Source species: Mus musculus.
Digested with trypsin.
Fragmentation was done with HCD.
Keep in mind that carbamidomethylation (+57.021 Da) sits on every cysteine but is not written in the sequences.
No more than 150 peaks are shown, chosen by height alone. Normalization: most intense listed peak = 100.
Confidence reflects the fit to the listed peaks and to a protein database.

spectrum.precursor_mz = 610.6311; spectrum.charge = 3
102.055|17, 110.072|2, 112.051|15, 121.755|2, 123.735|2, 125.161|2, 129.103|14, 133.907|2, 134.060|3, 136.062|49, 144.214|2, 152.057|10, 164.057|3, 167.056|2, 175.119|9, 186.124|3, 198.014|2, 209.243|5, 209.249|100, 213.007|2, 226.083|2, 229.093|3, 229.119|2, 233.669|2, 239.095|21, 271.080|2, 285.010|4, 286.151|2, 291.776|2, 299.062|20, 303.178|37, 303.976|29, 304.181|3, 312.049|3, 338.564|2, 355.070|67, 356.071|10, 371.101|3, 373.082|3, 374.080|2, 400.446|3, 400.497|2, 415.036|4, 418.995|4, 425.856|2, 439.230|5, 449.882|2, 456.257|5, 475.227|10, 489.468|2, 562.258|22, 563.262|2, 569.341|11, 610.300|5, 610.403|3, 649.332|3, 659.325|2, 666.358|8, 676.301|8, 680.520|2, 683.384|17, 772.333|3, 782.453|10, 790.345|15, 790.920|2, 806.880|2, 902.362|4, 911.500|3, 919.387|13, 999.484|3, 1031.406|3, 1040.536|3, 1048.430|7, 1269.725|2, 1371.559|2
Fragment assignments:
175.119	y1
303.178	y2
475.227	y4
562.258	y5
676.301	y6
790.345	y7
919.387	y8
1048.430	y9
456.257	b4
569.341	b5
683.384	b6
782.453	b7
911.500	b8
1040.536	b9
286.151	y2-NH3
772.333	y7-H2O
902.362	y8-NH3
1031.406	y9-NH3
439.230	b4-NH3
666.358	b6-NH3
102.055	imm(E)
304.181	y2 13C
563.262	y5 13C
First choice: KVNNLNVEENNSGDQR
Est. probability: 99%
Modified residues: none
Chemical formula: C72H120N26O30
Theoretical neutral mass: 1828.8664 Da
Explained intensity: 33%
Bond coverage: 11 of 15
Taxon: Mus musculus
Neutral mass: 1828.871 Da
Order not shown by the fragments: K1-N4, G13-D14